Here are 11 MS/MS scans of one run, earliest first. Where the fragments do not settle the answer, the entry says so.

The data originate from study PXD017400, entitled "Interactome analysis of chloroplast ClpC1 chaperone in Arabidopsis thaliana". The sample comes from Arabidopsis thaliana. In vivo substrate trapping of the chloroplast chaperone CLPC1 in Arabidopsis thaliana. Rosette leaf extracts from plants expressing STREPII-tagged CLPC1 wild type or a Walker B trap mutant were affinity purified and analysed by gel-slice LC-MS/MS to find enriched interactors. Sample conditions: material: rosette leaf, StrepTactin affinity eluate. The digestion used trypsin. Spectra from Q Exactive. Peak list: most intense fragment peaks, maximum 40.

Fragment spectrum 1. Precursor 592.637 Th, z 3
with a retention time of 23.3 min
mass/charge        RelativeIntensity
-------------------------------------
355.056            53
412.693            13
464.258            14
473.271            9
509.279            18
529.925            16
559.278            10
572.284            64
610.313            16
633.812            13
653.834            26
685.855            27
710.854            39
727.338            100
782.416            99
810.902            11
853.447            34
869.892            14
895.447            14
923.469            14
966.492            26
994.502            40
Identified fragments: 572.284 = y5, 782.416 = y7 +PL, 853.447 = y8 +A, 727.338 = b7, 412.693 = b8^2 +P, 923.469 = b9 +V, 994.502 = b10 +A
Sequence: N(+0.98)RPAASEPVAPLPANDR (80%) / something unlisted (20%)
Neutral mass: 1774.889 Da

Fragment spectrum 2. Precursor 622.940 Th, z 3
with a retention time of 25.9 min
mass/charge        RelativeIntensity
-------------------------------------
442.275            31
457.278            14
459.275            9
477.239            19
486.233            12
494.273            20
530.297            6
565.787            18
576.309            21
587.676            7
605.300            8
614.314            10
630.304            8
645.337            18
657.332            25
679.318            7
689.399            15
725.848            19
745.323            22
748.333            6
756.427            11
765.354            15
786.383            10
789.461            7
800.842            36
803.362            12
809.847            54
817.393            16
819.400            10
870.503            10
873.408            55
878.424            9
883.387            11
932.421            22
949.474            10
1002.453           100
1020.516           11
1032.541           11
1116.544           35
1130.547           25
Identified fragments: 494.273 = y4, 657.332 = y5 +Y, 786.383 = y6 +E, 873.408 = y7 +S, 1002.453 = y8 +E, 1130.547 = y9 +K, 565.787 = y9^2, 630.304 = y10^2 +E, 745.323 = y12^2 +DD, 809.847 = y13^2 +E, 883.387 = y14^2 +F, 477.239 = y4-NH3, 800.842 = y13-H2O^2
Sequence: TFEDDEKESEYGYVR (99%)
Elemental formula: C81H115N19O32
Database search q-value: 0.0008
Species: Arabidopsis thaliana
Neutral mass: 1865.798 Da

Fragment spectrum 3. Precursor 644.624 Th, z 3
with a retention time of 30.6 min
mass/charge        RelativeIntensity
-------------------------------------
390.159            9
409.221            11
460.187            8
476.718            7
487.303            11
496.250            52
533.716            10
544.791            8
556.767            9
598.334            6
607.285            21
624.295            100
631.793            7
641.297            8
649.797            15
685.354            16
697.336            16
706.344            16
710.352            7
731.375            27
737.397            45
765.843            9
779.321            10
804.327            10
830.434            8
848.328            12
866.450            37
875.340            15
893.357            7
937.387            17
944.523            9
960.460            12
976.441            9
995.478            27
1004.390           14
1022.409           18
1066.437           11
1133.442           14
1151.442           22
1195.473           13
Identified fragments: 409.221 = y3 +YAR, 496.250 = y4 +S, 737.397 = y6 +IQ, 866.450 = y7 +E, 995.478 = y8 +E, 779.321 = b7, 937.387 = b9 +SA, 1066.437 = b10 +E, 1195.473 = b11 +E, 607.285 = y5-NH3, 848.328 = b8-H2O
Sequence: VAETPQESAEEIQSYAR, carrying an aluminium ion in place of three protons (+23.958 Da) at an undetermined site (40%) / something unlisted (60%)
Neutral mass: 1930.850 Da

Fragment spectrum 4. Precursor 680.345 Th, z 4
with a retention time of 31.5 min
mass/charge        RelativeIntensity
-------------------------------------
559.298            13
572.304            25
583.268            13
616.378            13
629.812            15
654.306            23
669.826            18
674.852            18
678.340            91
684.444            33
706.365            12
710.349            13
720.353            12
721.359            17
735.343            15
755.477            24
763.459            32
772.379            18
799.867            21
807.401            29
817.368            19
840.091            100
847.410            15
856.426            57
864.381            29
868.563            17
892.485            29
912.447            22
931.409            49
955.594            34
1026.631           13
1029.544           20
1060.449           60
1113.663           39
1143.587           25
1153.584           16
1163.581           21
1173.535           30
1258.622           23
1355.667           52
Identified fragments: 616.378 = y6, 763.459 = y7 +F, 892.485 = y8 +E, 1029.544 = y9 +H, 1143.587 = y10 +N, 572.304 = y10^2, 1258.622 = y11 +N(+0.98), 629.812 = y11^2, 1355.667 = y12 +P, 678.340 = y12^2, 772.379 = y14^2 +TS, 856.426 = y16^2 +PA, 840.091 = y24^3, 669.826 = y12-NH3^2, 847.410 = y16-H2O^2, 1153.584 = y22-H2O^2, 559.298 = internal PPGVHA
Sequence: VTPPGVHAFTPATSPN(+0.98)NHEFVAVATR (80%) / VTPPGVHAFTPATSPNN(+0.98)HEFVAVATR (10%)
The site of the modification is ambiguous.
Neutral mass: 2717.351 Da

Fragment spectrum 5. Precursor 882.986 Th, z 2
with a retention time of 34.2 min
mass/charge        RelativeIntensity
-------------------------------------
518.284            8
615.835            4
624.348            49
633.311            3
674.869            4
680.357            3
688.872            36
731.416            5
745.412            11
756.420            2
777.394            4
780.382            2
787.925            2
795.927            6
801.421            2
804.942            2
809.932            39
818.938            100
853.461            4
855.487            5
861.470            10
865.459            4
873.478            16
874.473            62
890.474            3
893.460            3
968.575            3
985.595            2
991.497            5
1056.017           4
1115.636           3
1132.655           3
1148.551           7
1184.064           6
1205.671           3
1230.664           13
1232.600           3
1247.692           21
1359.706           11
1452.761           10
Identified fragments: 518.284 = y4, 633.311 = y5 +D, 780.382 = y6 +F, 893.460 = y7 +L, 1452.761 = y12, 804.942 = y13^2 +R, 985.595 = b8, 1132.655 = b9 +F, 1247.692 = b10 +D, 624.348 = b10^2, 688.872 = b11^2 +E, 745.412 = b12^2 +I, 809.932 = b13^2 +E, 795.927 = y13-H2O^2, 756.420 = b6-NH3, 855.487 = b7-NH3, 968.575 = b8-NH3, 1115.636 = b9-NH3, 1230.664 = b10-NH3, 615.835 = b10-NH3^2, 1359.706 = b11-NH3, 680.357 = b11-NH3^2, 801.421 = b13-NH3^2, 874.473 = prec-NH3^2
Sequence: RRPYTVVLFDEIEK (85%) / something unlisted (15%)
Elemental formula: C81H129N21O23
Neutral mass: 1763.957 Da

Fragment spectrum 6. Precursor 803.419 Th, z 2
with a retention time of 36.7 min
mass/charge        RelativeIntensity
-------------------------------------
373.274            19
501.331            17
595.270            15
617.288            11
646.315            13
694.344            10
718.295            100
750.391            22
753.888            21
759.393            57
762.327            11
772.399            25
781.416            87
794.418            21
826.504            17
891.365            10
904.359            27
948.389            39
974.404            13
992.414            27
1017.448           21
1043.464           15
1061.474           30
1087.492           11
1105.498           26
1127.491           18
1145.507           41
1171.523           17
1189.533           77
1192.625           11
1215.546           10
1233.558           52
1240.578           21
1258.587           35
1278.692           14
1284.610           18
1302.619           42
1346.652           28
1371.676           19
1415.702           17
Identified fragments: 373.274 = y3 +ILK, 501.331 = y4 +Q, 753.888 = y13^2, 762.327 = b7, 891.365 = b8 +E, 992.414 = b9 +T, 1105.498 = b10 +I, 1233.558 = b11 +Q, 1346.652 = b12 +I, 826.504 = y7-H2O, 974.404 = b9-H2O, 1087.492 = b10-H2O, 1215.546 = b11-H2O, 794.418 = prec-H2O^2
Sequence: VPEPTVDETIQILK with an aluminium ion in place of three protons (+23.958 Da) (unlocalised) (90%)
Species: Arabidopsis thaliana
Neutral mass: 1604.823 Da

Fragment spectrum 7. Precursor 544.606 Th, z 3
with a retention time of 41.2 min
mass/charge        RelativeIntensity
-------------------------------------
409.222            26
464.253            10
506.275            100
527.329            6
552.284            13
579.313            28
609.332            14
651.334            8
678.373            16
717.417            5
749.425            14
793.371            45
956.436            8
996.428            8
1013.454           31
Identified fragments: 409.222 = y3 +FSR, 506.275 = y4 +P, 793.371 = b7, 956.436 = b8 +Y, 1013.454 = b9 +G, 996.428 = b9-NH3
Sequence: AVIELENYGLPFSR with an aluminium ion in place of three protons (+23.958 Da); the site is not settled (40%) / something unlisted (60%)
Neutral mass: 1630.796 Da

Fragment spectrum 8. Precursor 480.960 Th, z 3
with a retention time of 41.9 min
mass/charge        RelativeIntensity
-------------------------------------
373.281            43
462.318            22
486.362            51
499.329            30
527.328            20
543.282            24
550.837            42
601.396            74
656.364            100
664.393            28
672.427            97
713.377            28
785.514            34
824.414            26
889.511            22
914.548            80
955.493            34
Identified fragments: 373.281 = y3 +LLK, 486.362 = y4 +I, 601.396 = y5 +D, 672.427 = y6 +A, 785.514 = y7 +I, 914.548 = y8 +E, 664.393 = y11^2 +EVK(+57.02), 527.328 = b4, 656.364 = b5 +E, 955.493 = b8 +IAD
Sequence: LEVK(+57.02)EIADILLK (40%) / LE(+57.02)VKEIADILLK (15%) / (+57.02)-LEVKEIADILLK (15%) / something unlisted (30%)
The site of the modification is ambiguous.
Neutral mass: 1439.858 Da

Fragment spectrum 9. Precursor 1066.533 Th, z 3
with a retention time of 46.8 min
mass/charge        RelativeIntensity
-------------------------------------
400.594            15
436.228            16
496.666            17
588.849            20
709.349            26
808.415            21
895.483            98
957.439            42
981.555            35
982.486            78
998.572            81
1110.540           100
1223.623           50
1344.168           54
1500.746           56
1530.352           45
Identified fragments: 436.228 = y3 +NFR, 709.349 = y6 +MAA, 808.415 = y7 +V, 982.486 = y9 +SS, 1110.540 = y10 +Q, 1223.623 = y11 +L, 1500.746 = y14 +GGY, 957.439 = y19^2, 998.572 = b10, 981.555 = b10-NH3
Sequence: IPGVFNLGSIPTSPSGGN(+0.98)GGYLQSSVMAANFR isolated at M+1 (90%)
Elemental formula: C141H218N38O45S
Neutral mass: 3196.577 Da (M+1 peak)

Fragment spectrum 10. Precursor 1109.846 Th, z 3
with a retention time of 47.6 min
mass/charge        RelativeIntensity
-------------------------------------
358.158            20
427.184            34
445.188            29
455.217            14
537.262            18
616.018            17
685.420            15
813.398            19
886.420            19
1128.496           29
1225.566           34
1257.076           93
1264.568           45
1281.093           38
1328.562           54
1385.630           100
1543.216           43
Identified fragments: 537.262 = y4, 1128.496 = y9, 1328.562 = y11 +AE, 1257.076 = y21^2, 1385.630 = y23^2 +EQ, 1543.216 = y26^2 +DSI, 358.158 = b3 +IED, 445.188 = b4 +S, 886.420 = b8, 1264.568 = y11-CH4SO, 427.184 = b4-H2O
Sequence: IEDSIEQAIQW(+31.99)LEGNQLAEADEFEDKM(+15.99)K (35%) / something unlisted (65%)
Neutral mass: 3326.516 Da

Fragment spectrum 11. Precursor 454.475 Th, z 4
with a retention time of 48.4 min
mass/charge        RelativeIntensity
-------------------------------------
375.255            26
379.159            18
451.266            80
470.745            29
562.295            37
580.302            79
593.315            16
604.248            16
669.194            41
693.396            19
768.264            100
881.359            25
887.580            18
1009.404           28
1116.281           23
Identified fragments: 451.266 = y3 +LYR, 580.302 = y4 +E, 693.396 = y5 +L, 669.194 = b6, 768.264 = b7 +V, 881.359 = b8 +L, 1009.404 = b9 +Q, 562.295 = y4-H2O
Sequence: AEADEEVLQILELYR, carrying an aluminium ion in place of three protons (+23.958 Da) at an undetermined site (90%)
Neutral mass: 1813.871 Da